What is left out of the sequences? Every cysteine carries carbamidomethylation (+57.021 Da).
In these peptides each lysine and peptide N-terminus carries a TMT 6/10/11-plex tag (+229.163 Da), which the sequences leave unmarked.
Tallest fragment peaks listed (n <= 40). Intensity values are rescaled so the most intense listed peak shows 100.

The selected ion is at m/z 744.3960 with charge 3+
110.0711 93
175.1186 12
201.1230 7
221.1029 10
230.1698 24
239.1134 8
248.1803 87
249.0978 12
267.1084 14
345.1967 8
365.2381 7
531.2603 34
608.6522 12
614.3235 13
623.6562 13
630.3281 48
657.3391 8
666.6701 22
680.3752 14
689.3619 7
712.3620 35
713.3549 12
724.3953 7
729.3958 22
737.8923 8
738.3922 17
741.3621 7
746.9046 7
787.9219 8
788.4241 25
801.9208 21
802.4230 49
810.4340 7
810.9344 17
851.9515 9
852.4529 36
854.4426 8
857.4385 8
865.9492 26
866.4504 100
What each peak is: 110.0711: immonium H; 802.4230: b5; 230.1698: tag ion; 738.3922: precursor-H2O 3+; 175.1186: y1; 854.4426: y7; 689.3619: b10 2+; 741.3621: y6
Sequence: ERESAVFTVELSHDNIR
Posterior probability: 90%
Runners-up: none
Mods: only the fixed ones
Molecular formula: C93[13C]4H156N27[15N]O32
Matched intensity: 25%
Bond coverage: 4 of 16
Precursor neutral mass: 2230.166 Da

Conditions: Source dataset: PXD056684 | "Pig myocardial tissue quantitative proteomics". This one is from Sus scrofa domesticus. Experimental condition: strain: Large White; material: myocardial tissue. Proteins were proteolysed with trypsin. Spectra were recorded on Orbitrap Fusion using HCD fragmentation.